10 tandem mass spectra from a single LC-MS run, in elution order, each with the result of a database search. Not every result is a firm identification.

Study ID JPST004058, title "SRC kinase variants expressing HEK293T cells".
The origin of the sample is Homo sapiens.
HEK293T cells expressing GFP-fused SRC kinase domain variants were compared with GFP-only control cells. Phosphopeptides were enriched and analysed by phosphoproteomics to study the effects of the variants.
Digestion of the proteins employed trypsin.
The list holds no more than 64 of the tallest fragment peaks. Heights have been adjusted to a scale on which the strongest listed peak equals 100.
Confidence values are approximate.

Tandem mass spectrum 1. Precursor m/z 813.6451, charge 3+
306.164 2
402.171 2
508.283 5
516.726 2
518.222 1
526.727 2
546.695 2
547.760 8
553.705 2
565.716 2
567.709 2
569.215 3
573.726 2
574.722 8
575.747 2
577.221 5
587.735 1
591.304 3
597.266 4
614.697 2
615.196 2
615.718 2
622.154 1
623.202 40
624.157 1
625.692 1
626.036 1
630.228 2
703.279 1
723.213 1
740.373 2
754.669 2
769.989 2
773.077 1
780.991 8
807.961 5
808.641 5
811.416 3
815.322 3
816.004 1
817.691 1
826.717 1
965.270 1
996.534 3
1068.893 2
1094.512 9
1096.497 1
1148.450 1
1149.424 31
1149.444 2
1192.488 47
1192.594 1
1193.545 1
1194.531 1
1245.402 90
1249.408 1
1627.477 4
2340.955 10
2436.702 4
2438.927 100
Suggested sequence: none found

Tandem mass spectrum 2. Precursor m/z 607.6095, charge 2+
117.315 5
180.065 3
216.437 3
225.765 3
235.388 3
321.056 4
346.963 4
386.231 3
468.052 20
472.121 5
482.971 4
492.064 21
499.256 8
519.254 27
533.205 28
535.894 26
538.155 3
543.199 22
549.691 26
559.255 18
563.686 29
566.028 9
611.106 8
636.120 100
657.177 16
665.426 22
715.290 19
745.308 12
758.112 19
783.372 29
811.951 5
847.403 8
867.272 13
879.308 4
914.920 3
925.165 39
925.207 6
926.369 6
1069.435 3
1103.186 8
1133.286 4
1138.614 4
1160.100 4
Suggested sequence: none found

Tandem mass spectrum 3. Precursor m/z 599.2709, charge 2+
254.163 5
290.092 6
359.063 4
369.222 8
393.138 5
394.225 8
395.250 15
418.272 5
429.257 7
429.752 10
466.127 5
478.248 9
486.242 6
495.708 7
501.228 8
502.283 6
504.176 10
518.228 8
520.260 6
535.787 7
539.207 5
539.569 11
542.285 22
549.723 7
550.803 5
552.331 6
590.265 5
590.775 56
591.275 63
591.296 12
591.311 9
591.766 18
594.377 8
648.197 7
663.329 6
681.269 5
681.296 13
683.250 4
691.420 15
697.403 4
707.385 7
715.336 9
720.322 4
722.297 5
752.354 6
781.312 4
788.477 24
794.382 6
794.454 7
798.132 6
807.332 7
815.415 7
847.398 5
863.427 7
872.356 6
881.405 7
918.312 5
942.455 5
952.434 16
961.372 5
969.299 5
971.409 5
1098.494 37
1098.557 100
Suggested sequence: unknown

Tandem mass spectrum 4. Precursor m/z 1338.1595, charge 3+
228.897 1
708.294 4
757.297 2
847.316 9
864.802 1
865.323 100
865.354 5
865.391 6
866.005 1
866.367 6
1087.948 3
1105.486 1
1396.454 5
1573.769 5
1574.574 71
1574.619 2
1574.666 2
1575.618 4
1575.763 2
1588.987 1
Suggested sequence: no peptide assigned

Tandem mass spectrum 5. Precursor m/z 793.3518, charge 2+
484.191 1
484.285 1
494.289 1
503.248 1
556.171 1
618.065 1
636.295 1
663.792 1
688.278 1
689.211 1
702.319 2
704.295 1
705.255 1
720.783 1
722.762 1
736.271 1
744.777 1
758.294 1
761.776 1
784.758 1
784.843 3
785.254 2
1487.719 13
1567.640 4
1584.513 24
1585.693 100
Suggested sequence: unassigned

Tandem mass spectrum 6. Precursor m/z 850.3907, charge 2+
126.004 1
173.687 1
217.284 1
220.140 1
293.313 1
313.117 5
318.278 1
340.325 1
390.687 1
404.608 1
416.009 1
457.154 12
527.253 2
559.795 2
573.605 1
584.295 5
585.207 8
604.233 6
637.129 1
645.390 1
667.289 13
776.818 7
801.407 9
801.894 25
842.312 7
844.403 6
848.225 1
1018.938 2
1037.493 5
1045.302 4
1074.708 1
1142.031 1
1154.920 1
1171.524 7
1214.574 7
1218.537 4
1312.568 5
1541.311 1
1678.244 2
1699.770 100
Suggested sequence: GDSEPTPGC[Carbamidomethyl]SGLGPGGVR - 40%
Peak annotations:
* 1214.574 = y13
* 1312.568 = b14
* 1699.770 = precursor

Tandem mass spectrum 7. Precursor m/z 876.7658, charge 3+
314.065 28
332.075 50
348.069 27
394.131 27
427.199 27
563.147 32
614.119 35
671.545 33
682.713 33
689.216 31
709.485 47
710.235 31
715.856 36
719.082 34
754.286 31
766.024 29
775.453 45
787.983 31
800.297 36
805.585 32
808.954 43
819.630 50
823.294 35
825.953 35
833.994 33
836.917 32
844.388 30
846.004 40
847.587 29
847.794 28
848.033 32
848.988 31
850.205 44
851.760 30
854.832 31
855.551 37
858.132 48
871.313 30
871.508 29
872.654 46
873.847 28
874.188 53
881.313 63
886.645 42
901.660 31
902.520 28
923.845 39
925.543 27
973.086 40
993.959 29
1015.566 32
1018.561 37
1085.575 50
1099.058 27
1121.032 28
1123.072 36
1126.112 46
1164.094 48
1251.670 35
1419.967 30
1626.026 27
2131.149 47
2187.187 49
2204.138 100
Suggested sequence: unknown

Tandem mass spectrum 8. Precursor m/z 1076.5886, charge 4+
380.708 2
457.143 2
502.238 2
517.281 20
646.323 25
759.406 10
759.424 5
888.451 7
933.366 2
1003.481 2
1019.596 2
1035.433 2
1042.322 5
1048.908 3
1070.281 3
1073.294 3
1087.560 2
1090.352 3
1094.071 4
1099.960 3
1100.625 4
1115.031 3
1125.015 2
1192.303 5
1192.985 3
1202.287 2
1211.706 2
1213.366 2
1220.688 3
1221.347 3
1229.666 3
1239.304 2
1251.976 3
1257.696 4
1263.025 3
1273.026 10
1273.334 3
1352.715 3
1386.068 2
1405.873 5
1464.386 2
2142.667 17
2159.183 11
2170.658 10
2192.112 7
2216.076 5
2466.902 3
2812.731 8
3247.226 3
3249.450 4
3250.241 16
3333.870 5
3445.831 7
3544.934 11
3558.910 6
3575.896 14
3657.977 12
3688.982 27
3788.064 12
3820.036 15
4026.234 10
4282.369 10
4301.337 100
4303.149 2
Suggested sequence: unknown

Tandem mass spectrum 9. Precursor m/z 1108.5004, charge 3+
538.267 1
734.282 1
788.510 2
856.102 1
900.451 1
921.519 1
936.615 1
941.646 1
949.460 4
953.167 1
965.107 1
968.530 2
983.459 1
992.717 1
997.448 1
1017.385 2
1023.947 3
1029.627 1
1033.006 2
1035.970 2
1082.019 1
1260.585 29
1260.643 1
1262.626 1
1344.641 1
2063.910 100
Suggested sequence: not identified

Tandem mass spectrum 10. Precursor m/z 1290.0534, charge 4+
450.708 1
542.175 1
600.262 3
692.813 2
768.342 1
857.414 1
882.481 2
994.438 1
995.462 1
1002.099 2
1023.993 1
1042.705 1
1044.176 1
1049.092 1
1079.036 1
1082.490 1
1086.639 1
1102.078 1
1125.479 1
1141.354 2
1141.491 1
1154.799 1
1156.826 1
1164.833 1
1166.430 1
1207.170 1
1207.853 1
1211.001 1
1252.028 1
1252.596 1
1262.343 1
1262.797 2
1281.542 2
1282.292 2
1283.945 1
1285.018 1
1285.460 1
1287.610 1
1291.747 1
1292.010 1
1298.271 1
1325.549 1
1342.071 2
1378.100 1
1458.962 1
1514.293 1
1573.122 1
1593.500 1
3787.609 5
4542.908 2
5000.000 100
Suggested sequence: no confident match